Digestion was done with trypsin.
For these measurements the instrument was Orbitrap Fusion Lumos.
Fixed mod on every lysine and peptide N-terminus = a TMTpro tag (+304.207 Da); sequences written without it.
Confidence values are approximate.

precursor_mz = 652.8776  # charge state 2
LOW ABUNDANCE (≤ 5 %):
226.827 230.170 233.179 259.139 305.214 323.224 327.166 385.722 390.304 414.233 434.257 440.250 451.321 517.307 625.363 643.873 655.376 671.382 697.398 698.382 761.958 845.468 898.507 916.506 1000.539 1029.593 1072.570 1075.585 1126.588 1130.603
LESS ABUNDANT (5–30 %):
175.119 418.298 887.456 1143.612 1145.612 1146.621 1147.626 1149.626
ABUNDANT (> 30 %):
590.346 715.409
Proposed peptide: IGDQVVDVR 70%
Neutral mass: 1303.741 Da
Peak identities:
y1	175.119
y6	715.409
y8	887.456
b1	418.298
b3	590.346
y6-H2O	697.398
y6-NH3	698.382
a1	390.304
p-H2O(2+)	643.873
whole tag	305.214